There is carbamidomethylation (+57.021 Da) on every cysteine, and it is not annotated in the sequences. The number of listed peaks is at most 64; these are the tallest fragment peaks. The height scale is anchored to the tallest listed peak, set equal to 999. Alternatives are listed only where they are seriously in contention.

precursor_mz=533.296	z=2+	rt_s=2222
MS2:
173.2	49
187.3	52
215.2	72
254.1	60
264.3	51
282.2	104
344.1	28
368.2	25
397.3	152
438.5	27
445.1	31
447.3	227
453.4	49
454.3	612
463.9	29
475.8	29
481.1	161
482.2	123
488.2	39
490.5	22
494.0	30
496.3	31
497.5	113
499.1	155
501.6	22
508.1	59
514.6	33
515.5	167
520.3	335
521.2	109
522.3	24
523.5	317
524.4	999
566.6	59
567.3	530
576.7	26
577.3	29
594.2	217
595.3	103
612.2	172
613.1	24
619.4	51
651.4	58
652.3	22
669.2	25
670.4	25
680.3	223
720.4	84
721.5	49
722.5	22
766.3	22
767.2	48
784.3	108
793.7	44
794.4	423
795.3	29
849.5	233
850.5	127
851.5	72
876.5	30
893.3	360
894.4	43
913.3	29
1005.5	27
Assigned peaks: {"b2": 173.2, "b3-H2O": 254.1, "y2": 282.2, "b4-H2O": 368.2, "y3": 397.3, "y8 2+": 447.3, "y4": 454.3, "b5-H2O": 481.1, "b5": 499.1, "precursor-H2O 2+": 524.4, "y5": 567.3, "b6-H2O": 594.2, "b6": 612.2, "b6 isotope": 613.1, "b7-H2O": 651.4, "b7": 669.2, "y6": 680.3, "b8-H2O": 766.3, "b8": 784.3, "y7": 794.4, "y7 isotope": 795.3, "y8": 893.3, "y8 isotope": 894.4, "b9": 913.3}
Peptide: ATVNLLGDEK[+6.0201] (very strong, 99%)
Molecular formula: C39[13C]6H78N12O17
Intensity explained: 63%
Backbone bonds with an ion: 8 of 9
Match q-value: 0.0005
Protein's organism: Mus musculus
Neutral mass: 1064.577 Da
Residues the ladder does not order: A1-T2

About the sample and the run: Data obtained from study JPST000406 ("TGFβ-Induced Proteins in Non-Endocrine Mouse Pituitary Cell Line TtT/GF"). The sample was sourced from Mus musculus. Recorded for this sample: strain: TtT/GF; material: cultured cells; silac mix: vehicle (light) and TGFβ (heavy); fraction: fraction 4. Digestion of the proteins employed trypsin. Spectra were acquired on LTQ Orbitrap. Low-resolution MS/MS; allow 0.5 m/z on fragment masses.